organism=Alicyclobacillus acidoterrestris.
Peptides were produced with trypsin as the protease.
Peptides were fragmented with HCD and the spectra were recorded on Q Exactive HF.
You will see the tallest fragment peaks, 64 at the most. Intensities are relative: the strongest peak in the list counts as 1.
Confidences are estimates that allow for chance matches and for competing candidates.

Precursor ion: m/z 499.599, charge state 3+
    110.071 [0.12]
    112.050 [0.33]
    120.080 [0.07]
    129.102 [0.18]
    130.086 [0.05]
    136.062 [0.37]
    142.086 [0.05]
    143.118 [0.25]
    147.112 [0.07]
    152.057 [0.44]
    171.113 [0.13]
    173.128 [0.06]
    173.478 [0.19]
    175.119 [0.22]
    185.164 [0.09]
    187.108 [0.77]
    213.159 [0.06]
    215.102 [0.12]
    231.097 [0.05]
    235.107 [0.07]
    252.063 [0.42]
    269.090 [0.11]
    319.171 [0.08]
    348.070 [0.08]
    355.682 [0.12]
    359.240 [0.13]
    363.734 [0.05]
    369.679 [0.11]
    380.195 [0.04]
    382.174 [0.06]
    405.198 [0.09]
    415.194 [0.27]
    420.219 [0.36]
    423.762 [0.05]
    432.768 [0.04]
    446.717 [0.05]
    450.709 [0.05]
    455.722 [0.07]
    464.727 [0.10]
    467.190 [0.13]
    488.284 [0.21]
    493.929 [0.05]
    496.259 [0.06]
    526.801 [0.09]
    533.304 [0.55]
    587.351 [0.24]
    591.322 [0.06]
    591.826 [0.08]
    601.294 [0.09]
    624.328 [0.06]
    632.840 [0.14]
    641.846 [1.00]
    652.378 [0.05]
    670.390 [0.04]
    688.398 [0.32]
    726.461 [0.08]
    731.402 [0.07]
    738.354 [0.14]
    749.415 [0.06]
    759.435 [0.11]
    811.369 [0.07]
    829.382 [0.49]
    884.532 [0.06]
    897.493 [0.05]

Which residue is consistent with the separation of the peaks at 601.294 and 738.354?
The observed gap, 137.060, agrees with the residue mass of histidine (H), 137.059.

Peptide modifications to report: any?
No, none.

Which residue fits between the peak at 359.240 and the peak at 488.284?
Observed difference: 129.044. Matching residue: glutamate (E). Residue mass: 129.043.

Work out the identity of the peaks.
- y11++, 641.846
- a2, 187.108
- y6, 688.398
- y5, 587.351
- y1, 175.119
- y4, 488.284
- b6, 738.354
- y11-H2O++, 632.840
- y3, 359.240
- Imm-H, 110.071
- b2, 215.102
- b6++, 369.679
- y7, 759.435
- y9++, 526.801
- b5, 601.294
- b7++, 405.198
- y10++ 13C, 591.826
- b8++, 455.722
- y10++, 591.322
- int TE, 231.097
- b8-H2O++, 446.717
- y6-H2O, 670.390

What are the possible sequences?
  DVTERHATVEAIR, probability 0.99

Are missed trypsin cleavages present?
1, located after R5.

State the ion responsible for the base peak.
That's y11++ at m/z 641.846, in other words the last 11 residues (TERHATVEAIR), charge 2+.

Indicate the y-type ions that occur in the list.
y1, y3, y4, y5, y6, y7, y9, y10 and y11.

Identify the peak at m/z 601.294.
The m/z 601.294 peak is b5, meaning the first 5 residues (DVTER), charge 1+.